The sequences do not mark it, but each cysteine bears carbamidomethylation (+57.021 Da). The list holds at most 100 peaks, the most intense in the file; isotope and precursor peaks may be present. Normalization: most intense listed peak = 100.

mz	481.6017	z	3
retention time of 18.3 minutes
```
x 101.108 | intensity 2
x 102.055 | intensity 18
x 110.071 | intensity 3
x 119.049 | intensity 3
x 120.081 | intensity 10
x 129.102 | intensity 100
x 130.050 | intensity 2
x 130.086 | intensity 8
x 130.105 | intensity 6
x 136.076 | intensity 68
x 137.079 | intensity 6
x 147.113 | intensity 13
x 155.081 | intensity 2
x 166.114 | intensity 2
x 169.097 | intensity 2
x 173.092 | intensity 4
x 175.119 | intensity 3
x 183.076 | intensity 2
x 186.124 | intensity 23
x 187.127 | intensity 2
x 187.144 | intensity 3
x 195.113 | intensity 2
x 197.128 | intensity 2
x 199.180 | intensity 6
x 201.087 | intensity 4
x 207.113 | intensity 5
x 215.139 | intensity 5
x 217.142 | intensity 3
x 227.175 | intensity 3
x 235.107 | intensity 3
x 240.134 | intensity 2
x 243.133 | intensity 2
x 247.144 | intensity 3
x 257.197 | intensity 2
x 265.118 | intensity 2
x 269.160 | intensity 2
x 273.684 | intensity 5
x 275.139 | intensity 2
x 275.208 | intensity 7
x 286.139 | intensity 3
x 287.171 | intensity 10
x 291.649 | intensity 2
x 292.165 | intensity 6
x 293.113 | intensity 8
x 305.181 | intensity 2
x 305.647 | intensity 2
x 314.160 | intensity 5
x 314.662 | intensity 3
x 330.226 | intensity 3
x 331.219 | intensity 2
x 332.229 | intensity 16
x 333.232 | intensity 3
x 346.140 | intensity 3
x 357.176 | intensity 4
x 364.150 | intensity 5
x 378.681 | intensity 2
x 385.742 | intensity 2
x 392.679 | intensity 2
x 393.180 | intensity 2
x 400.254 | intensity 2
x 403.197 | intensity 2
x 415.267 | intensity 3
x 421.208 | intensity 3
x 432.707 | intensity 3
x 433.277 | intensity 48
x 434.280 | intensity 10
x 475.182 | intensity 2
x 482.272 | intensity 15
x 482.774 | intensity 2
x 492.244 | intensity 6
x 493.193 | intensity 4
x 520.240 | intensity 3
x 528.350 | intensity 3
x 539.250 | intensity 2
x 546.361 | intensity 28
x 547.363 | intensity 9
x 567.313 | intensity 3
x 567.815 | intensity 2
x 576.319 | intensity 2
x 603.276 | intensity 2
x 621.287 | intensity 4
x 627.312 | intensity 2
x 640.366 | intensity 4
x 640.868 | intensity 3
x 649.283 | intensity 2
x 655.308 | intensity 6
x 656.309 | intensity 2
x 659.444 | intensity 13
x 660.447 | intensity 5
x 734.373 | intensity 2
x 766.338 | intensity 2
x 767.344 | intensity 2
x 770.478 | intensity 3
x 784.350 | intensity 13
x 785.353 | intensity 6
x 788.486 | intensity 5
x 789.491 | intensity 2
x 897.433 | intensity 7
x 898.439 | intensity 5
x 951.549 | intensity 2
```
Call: YKEAYELLTGKK
Estimated probability: 99%
PTMs: none
Elemental formula: C67H107N15O20
Calculated monoisotopic mass: 1441.7817 Da
Mass error: +1.1 ppm
Explained intensity: 86%
Cleavages seen: 11 of 11
Source protein: Phosphoribosylaminoimidazole-succinocarboxamide synthase (purC, C7GDM8)
Protein positions: 291-302
Organism: Roseburia intestinalis
Measured neutral mass: 1441.783 Da
Stretches of unproven order: none
Peaks accounted for: imm. K = 101.108 | imm. E = 102.055 | y1-H2O = 129.102 | y1-NH3 = 130.086 | y1-H2O M+1 = 130.105 | imm. Y = 136.076 | imm. Y M+1 = 137.079 | y1 = 147.113 | int EA-CO = 173.092 | int EA-H2O = 183.076 | int GK = 186.124 | int GK M+1 = 187.127 | int LT-CO = 187.144 | int LT-H2O = 197.128 | int LL-CO = 199.180 | int EA = 201.087 | int AY-CO = 207.113 | int LT = 215.139 | y4²⁺ = 217.142 | int LL = 227.175 | int AY = 235.107 | int EL = 243.133 | y2-H2O = 257.197 | int YE-CO = 265.118 | int TGK-H2O = 269.160 | y5²⁺ = 273.684 | b2-NH3 = 275.139 | y2 = 275.208 | int TGK = 287.171 | b2 = 292.165 | int YE = 293.113 | y6²⁺ = 330.226 | y3 = 332.229 | y3 M+1 = 333.232 | int EAY-H2O = 346.140 | int EAY = 364.150 | y7-H2O²⁺ = 385.742 | b6²⁺ = 392.679 | b6²⁺ M+1 = 393.180 | int LTGK = 400.254 | b3-H2O = 403.197 | y4-H2O = 415.267 | b3 = 421.208 | y4 = 433.277 | y4 M+1 = 434.280 | b4 = 492.244 | int EAYE = 493.193 | y5-H2O = 528.350 | y5 = 546.361 | y5 M+1 = 547.363 | y10-H2O²⁺ = 567.313 | y10-H2O²⁺ M+1 = 567.815 | y10²⁺ = 576.319 | a5 = 627.312 | y11²⁺ = 640.366 | y11²⁺ M+1 = 640.868 | b5 = 655.308 | b5 M+1 = 656.309 | y6 = 659.444 | y6 M+1 = 660.447 | b6-H2O = 766.338 | b6-H2O M+1 = 767.344 | y7-H2O = 770.478 | b6 = 784.350 | b6 M+1 = 785.353 | y7 = 788.486 | y7 M+1 = 789.491 | b7 = 897.433 | b7 M+1 = 898.439 | y8 = 951.549

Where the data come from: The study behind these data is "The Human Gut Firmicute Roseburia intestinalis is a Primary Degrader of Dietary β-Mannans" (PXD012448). Taxon: Roseburia intestinalis L1-82. Digestion enzyme: trypsin. MS instrument: Q Exactive | fragmentation: HCD.